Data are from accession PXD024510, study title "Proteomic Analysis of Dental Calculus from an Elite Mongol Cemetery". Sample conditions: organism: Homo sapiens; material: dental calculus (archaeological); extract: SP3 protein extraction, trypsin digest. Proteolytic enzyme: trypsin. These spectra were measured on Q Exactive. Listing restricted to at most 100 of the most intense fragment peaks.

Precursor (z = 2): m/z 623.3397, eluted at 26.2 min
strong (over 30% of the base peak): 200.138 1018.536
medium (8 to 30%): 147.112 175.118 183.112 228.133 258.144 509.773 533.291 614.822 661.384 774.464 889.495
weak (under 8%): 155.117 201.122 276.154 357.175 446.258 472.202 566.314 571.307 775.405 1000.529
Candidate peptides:
1. NIEDLKSGIEK [confident]
Modified residues: none
Molecular formula: C53H92N14O20
Theoretical neutral mass: 1244.6612 Da
Error: +2.9 ppm
Intensity explained: 90%
Bonds covered: 9 of 10
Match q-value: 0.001
Neutral mass: 1244.665 Da
Residues whose order the peaks leave open: G8-I9
Ions assigned:
| m/z | ion |
|---|---|
| 147.112 | y1 |
| 200.138 | a2 |
| 228.133 | b2 |
| 258.144 | y2-18 |
| 276.154 | y2 |
| 357.175 | b3 |
| 446.258 | y4 |
| 472.202 | b4 |
| 509.773 | y9^2 |
| 533.291 | y5 |
| 566.314 | y10^2 |
| 614.822 | p-17^2 |
| 661.384 | y6 |
| 774.464 | y7 |
| 889.495 | y8 |
| 1000.529 | y9-18 |
| 1018.536 | y9 |